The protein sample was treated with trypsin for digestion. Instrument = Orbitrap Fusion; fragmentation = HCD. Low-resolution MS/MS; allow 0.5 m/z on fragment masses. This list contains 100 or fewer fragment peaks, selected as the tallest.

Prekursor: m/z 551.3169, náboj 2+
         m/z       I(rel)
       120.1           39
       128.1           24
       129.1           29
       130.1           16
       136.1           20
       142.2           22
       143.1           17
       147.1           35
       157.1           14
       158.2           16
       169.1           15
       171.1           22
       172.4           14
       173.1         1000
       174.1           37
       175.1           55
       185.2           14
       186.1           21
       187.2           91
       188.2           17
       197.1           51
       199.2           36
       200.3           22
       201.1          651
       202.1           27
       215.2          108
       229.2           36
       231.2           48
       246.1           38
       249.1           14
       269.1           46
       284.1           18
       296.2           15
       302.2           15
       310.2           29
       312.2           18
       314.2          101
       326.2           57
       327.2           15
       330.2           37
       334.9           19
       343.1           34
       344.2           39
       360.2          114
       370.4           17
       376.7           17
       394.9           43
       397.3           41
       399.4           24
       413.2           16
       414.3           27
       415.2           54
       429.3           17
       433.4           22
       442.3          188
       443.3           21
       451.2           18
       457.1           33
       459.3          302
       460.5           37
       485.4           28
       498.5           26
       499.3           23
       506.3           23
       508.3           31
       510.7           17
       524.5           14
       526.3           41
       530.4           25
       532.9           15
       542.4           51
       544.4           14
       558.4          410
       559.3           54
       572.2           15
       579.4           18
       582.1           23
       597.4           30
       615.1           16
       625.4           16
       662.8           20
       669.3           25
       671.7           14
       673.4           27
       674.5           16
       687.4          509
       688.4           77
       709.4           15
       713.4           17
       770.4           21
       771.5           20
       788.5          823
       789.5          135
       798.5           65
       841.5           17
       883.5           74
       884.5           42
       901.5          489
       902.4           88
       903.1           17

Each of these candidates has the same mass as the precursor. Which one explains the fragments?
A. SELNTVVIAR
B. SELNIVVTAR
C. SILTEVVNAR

C. Count the b and y ions that match: 5 for A, 5 for B and 16 for C.

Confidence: 0.99
Ions assigned:
173.1	a2
175.1	y1
201.1	b2
229.2	y2-NH3
246.1	y2
314.2	b3
360.2	y3
397.3	b4-H2O
415.2	b4
442.3	y4-NH3 or y8-H2O++
459.3	y4
460.5	y4 M+1
526.3	b5-H2O
558.4	y5
559.3	y5 M+1
669.3	y6-H2O
687.4	y6
688.4	y6 M+1
770.4	y7-H2O
788.5	y7
789.5	y7 M+1
883.5	y8-H2O
901.5	y8
902.4	y8 M+1